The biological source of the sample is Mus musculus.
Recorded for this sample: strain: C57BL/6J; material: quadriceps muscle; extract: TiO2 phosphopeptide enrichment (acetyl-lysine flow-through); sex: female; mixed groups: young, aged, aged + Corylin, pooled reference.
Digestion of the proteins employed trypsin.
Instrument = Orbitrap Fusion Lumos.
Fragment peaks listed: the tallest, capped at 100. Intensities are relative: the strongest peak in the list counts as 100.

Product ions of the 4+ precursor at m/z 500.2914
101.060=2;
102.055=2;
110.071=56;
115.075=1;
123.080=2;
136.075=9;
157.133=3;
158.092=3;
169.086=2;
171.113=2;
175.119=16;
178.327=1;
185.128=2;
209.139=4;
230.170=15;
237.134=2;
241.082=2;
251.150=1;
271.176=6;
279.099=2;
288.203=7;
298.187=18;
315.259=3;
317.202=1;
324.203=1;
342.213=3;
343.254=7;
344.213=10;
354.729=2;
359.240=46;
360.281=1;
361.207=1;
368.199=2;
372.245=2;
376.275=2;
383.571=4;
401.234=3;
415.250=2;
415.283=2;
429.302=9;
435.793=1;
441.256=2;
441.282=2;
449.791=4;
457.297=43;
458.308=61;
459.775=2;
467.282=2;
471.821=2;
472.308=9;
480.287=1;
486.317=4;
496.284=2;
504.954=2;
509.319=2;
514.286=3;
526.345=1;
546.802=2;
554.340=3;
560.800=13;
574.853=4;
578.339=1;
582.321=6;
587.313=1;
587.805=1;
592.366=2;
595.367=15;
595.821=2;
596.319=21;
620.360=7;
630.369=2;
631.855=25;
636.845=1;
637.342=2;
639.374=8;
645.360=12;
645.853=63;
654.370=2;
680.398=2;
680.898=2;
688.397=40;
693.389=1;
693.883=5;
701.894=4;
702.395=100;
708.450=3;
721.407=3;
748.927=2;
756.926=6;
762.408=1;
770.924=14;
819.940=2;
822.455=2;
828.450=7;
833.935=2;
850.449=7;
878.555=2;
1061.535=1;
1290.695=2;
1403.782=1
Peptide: [+229.1629]-INYTENRAVLHVALR (confidence 0.99)
Chemical formula: C86[13C]4H149N26[15N]O24
Theoretical neutral mass: 1997.1373 Da
Error: -0.4 ppm
Bonds covered: 13 of 14
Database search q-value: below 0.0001
Precursor neutral mass: 1997.136 Da
Order not fixed by the main ion series: N6-R7
Fragment annotation:
| m/z | ion |
|---|---|
| 175.119 | y1 |
| 288.203 | y2 |
| 359.240 | y3 |
| 458.308 | y4 |
| 595.367 | y5 |
| 298.187 | y5^2 |
| 708.450 | y6 |
| 354.729 | y6^2 |
| 878.555 | y8 |
| 574.853 | y10^2 |
| 383.571 | y10^3 |
| 639.374 | y11^2 |
| 828.450 | y14^2 |
| 343.254 | b1 |
| 457.297 | b2 |
| 620.360 | b3 |
| 721.407 | b4 |
| 850.449 | b5 |
| 560.800 | b7^2 |
| 596.319 | b8^2 |
| 1290.695 | b9 |
| 645.853 | b9^2 |
| 1403.782 | b10 |
| 702.395 | b10^2 |
| 770.924 | b11^2 |
| 514.286 | b11^3 |
| 158.092 | y1-NH3 |
| 271.176 | y2-NH3 |
| 342.213 | y3-NH3 |
| 441.282 | y4-NH3 |
| 578.339 | y5-NH3 |
| 509.319 | y9-NH3^2 |
| 630.369 | y11-H2O^2 |
| 680.898 | y12-H2O^2 |
| 819.940 | y14-NH3^2 |
| 587.313 | b8-H2O^2 |
| 587.805 | b8-NH3^2 |
| 636.845 | b9-H2O^2 |
| 637.342 | b9-NH3^2 |
| 693.389 | b10-H2O^2 |
| 693.883 | b10-NH3^2 |
| 762.408 | b11-NH3^2 |
| 315.259 | a1 |
| 429.302 | a2 |
| 592.366 | a3 |
| 822.455 | a5 |
| 157.133 | int(AL-CO) |
| 171.113 | int(AV) |
| 185.128 | int(AL) |
| 209.139 | int(HV-CO) |
| 237.134 | int(HV) |
| 251.150 | int(LH) |
| 441.256 | int(NRAV) |
| 102.055 | imm E |
| 110.071 | imm H |
| 136.075 | imm Y |
| 230.170 | tag ion |